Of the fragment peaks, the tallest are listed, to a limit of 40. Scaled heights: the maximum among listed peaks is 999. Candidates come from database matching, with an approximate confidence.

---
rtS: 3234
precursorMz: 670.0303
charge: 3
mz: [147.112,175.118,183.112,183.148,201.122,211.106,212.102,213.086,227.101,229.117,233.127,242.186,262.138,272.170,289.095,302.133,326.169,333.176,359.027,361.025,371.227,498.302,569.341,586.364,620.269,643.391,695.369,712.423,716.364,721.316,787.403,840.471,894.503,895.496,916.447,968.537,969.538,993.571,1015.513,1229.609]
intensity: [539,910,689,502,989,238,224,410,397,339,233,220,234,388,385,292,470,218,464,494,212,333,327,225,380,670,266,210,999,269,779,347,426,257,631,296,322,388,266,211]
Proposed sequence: AKAGAVAPLDVVEAGQEVQR (confidence 90%)
Chemical formula: C86H146N26O29
Theoretical neutral mass: 2007.0749 Da
Error: -2.9 ppm
Share of listed intensity explained: 39%
Backbone bonds with an ion: 9 of 19
From protein: Putative Outer membrane efflux protein (NITMOv2_4293, A0A0K2GI97)
Taxon: Nitrospira moscoviensis
Neutral mass: 2007.069 Da
Order taken from the database: A1-V6, P8-L9, G15-Q19
Peak annotations: 716.364: y6+, 175.118: y1+, 787.403: y7+, 183.112: b2-NH3+, 916.447: y8+, 326.169: int(PLD), 894.503: b10+, 993.571: b11+, 498.302: b6+, 569.341: b7+, 1015.513: y9+, 1229.609: y11+

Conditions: Origin (species): Nitrospira moscoviensis. Digestion: trypsin. MS used: Q Exactive.